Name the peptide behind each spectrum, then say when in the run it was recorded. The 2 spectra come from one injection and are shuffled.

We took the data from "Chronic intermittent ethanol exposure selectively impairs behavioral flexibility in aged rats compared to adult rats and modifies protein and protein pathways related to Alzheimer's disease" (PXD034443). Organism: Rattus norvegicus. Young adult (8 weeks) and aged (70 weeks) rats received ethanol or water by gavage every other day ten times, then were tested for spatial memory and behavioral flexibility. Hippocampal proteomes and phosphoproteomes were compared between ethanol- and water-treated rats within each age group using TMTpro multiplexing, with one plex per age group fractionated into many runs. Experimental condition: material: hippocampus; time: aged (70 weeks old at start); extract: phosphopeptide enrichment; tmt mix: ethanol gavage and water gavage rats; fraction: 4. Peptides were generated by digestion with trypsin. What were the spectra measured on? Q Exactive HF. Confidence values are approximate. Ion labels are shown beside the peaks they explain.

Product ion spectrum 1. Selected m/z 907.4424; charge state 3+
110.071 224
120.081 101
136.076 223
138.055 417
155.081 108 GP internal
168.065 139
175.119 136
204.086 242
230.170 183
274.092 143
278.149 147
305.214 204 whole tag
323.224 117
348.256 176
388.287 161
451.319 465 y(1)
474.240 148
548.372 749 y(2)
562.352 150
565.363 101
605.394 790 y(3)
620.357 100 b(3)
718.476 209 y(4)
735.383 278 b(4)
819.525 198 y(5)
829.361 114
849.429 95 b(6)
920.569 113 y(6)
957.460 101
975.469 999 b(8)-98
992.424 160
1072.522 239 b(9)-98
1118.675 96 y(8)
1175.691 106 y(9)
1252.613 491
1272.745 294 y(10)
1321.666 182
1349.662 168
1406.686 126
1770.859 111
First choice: (tmtpro)-SEVDGGS(ph)GPPT(ph)PGPTTTLGPK(tmtpro) [0.99]
RT: 94.8 min

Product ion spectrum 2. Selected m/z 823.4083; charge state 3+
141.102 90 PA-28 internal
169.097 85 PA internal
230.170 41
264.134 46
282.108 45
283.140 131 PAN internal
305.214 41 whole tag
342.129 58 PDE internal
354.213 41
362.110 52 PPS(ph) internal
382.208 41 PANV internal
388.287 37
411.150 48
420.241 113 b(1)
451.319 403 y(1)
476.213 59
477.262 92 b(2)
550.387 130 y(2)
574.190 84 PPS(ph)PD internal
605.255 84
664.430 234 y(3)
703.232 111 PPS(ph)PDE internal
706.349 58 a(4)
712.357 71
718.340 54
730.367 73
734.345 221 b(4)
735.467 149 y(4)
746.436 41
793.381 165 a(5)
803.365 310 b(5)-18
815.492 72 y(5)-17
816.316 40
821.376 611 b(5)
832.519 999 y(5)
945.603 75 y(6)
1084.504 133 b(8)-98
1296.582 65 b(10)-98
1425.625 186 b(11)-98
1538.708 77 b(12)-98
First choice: (tmtpro)-DGPC(cam)SPPS(ph)PDELPANVK(tmtpro) [0.98]
RT: 88.8 min